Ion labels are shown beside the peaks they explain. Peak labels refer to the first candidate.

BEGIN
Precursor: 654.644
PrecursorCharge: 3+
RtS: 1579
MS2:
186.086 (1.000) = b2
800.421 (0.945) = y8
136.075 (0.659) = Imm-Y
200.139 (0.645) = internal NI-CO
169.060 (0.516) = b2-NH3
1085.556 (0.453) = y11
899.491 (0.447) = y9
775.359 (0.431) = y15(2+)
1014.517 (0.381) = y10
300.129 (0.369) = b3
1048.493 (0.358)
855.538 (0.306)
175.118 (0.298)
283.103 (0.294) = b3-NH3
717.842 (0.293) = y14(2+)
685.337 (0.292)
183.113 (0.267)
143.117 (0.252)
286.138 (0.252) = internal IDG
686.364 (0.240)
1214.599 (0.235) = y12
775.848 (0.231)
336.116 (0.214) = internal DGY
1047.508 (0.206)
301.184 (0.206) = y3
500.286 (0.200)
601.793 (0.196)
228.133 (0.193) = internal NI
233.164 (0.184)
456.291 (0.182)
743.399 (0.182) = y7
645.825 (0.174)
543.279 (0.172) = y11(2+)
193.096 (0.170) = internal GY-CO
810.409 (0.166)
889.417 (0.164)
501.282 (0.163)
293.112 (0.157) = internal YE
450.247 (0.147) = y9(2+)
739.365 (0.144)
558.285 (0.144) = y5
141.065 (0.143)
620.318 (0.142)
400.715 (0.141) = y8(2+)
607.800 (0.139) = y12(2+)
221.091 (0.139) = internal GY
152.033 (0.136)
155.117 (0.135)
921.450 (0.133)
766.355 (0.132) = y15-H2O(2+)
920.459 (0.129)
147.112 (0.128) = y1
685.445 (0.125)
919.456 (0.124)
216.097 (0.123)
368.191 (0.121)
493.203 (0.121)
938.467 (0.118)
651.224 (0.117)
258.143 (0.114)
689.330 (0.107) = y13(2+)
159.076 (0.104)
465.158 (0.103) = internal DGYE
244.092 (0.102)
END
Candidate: GQNIDGYEADVGGKQEGPK
Chance of being right: 99%
Mods: none; Elemental formula: C82H128N24O32; Monoisotopic mass: 1960.9126 Da; Intensity explained: 61%; Order not fixed by the main ion series: G1-Q2, G13-K14, Q15-E16, G17-P18

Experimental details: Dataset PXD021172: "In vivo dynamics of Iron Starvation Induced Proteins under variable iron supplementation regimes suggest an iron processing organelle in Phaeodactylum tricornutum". The sample is from Phaeodactylum tricornutum. Sample conditions: material: cells. Proteolytic enzyme: trypsin. Instrument: Q Exactive Plus.